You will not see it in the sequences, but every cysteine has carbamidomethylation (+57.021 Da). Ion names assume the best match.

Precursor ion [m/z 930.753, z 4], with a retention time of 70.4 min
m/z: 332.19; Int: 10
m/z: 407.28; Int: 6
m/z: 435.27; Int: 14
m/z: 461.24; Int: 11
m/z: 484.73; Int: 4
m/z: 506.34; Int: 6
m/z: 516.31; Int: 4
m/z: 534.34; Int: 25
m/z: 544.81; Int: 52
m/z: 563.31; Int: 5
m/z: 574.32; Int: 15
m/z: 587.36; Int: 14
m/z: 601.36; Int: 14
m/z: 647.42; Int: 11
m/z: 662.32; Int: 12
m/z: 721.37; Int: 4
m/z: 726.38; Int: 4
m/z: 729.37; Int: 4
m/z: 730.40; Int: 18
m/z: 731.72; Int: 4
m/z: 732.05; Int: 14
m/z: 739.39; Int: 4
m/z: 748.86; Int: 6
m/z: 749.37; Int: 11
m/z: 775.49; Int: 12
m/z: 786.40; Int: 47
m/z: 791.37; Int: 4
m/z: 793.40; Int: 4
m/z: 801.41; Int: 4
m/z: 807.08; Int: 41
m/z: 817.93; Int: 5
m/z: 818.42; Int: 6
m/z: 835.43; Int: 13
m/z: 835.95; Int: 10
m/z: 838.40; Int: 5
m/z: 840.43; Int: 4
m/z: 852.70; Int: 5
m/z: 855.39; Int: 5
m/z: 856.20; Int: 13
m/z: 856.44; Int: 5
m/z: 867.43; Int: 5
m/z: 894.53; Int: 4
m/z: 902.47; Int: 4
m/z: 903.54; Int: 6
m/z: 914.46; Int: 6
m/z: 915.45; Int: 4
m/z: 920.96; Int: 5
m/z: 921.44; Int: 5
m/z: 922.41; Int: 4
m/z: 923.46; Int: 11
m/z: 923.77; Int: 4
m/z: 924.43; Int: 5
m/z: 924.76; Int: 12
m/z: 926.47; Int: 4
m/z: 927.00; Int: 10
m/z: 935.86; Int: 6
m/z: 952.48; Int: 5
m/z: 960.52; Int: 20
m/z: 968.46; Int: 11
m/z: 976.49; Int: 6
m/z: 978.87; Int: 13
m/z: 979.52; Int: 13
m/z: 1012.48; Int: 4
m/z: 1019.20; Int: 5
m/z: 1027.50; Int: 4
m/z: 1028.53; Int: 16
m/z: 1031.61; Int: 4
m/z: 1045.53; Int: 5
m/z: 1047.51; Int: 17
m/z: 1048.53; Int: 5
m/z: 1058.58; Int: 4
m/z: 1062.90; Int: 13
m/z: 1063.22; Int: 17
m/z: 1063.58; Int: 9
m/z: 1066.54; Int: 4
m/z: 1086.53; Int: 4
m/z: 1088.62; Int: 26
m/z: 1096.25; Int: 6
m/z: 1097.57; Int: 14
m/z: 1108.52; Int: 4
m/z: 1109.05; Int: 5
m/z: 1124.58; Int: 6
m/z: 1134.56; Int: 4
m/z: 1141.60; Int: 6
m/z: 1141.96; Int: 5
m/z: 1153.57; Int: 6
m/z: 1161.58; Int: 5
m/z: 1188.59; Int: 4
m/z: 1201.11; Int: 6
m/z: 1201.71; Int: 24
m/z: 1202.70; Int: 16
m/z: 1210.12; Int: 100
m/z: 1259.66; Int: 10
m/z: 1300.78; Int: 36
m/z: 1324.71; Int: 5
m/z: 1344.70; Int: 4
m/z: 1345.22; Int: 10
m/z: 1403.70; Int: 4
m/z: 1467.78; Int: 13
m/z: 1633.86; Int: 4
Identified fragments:
- 1210.12: y21^2
- 544.81: b10^2
- 786.40: y7
- 807.08: y21^3
- 1300.78: b12
- 1088.62: b10
- 534.34: b5
- 1201.71: b11
- 1028.53: y18^2
- 574.32: y5
- 435.27: b4
- 732.05: y19^3+i
- 601.36: b11^2
- 856.20: y30^4
- 775.49: b7
- 647.42: b6
- 461.24: y4
- 332.19: y3
- 1259.66: y22^2
- 1345.22: y24^2+i
- 407.28: a4
- 506.34: a5
- 1201.11: y21-H2O^2
- 914.46: y8
- 1124.58: y10
- 935.86: b25^3
- 903.54: b8
- 1161.58: y20^2
- 856.44: y30^4+i
- 1633.86: y29-H2O^2
- 1344.70: y24^2
- 516.31: b9^2
- 1031.61: b9
- 731.72: y19^3
Candidate sequences:
  LALHVLQQQGLVPEHVESRPLYSPLQPDIEQGK selected as M+1 (0.90)
Mods: none; Monoisotopic mass: 3717.9842 Da; Explained intensity: 54%; Protein: Dysferlin (DYSF, O75923); Species: Homo sapiens; Stretches of unproven order: L1-L3, V16-S23, P24-L25, P27-D28, Q31-K33

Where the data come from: organism=Homo sapiens. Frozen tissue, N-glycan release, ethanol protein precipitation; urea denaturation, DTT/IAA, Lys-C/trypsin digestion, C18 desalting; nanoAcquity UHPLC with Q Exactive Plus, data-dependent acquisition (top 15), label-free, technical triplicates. The sample: material: lung tissue; clinical group: adjacent non-malignant lung tissue; method: nanoLC-MS/MS, Q Exactive Plus, data-dependent, label-free. The protease used was trypsin. Fragmented using HCD.